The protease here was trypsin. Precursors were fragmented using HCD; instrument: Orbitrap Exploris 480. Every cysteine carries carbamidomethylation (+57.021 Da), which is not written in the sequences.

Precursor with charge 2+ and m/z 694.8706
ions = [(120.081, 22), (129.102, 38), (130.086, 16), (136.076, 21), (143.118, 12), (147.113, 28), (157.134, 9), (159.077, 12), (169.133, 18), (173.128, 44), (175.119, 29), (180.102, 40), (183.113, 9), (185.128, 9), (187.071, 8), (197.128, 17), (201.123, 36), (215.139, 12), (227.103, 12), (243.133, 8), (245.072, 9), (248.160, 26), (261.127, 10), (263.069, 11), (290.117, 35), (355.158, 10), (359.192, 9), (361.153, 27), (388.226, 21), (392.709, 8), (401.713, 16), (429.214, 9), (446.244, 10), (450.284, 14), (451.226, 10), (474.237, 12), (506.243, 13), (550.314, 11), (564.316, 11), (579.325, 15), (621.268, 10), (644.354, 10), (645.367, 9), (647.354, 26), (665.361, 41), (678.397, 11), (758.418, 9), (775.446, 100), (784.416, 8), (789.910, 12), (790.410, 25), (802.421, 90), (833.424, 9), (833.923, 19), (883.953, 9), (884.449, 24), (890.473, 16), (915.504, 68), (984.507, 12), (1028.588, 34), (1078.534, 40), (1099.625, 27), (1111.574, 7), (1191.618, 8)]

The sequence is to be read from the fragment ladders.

The precursor ion (m/z 694.8706, charge 2+) has a neutral mass of 1387.727 Da.

y series, read from the C-terminus, starting from water plus a proton (19.018):
y1 175.119: +156.101 = R
y3 451.226: +276.107 = a gap (could be E + F, in either order)
y4 564.316: +113.090 = L/I
y5 665.361: +101.045 = T
y6 802.421: +137.060 = H
y7 915.504: +113.083 = L/I
y8 1028.588: +113.084 = L/I
y9 1099.625: +71.037 = A
From the final y ion to the whole peptide (MH+): 289.11 = an unassigned stretch

b ions in order from the N-terminus, measured from a proton (1.007):
b2 159.077: +158.070 = a gap (could be A + S, or G + T, in either order)
b3 290.117: +131.040 = M
b4 361.153: +71.036 = A
b5 474.237: +113.084 = L/I

Result: [158.070 Da]MALLHTL[276.107 Da]R, incomplete where a mass is shown. L = Leu or Ile.

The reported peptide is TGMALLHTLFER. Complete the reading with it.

- TG: calculated 158.069, observed 158.070
- FE: calculated 276.111, observed 276.107
Its calculated mass is 1387.728 Da, and the precursor gives 1387.727.

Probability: 99%
Fragment assignments:
120.08	immonium F
159.08	b2+
175.12	y1+
290.12	b3+
361.15	b4+
392.71	y6-H2O++
401.71	y6++
446.24	a5+
451.23	y3+
474.24	b5+
550.31	y9++
564.32	y4+
647.35	y5-H2O+
665.36	y5+
784.42	y6-H2O+
802.42	y6+
915.50	y7+
1028.59	y8+
1099.63	y9+